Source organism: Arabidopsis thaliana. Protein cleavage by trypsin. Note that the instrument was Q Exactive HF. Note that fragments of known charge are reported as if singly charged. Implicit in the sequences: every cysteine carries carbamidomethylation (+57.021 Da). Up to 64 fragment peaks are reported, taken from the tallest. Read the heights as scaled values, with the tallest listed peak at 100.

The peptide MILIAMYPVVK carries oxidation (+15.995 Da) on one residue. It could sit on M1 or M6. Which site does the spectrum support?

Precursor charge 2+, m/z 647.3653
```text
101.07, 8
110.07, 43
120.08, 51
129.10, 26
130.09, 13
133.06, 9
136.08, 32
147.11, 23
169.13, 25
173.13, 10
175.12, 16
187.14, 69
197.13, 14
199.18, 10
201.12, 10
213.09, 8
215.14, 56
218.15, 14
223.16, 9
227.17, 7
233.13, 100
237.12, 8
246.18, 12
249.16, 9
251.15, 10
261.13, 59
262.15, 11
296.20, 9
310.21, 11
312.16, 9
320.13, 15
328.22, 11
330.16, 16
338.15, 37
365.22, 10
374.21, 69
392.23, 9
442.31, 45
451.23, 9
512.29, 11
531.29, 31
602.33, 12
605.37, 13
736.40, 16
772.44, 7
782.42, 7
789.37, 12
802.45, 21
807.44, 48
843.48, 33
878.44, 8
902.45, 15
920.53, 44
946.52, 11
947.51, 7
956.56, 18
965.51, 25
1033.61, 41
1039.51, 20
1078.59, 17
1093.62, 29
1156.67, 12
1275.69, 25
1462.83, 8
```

M[Oxidation]ILIAMYPVVK, modified at M1. Ion evidence (b2 at 261.13, b3 at 374.21 and y7 at 807.44) fits M1, not M6.

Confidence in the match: 0.90
Ion assignments:
  129.10 y1-H2O
  130.09 y1-NH3
  136.08 Y immonium
  147.11 y1
  197.13 b2-CH4SO
  233.13 a2
  246.18 y2
  261.13 b2
  296.20 internal PVV
  310.21 b3-CH4SO
  328.22 y3-NH3
  374.21 b3
  605.37 y5
  736.40 y6
  807.44 y7
  920.53 y8
  1033.61 y9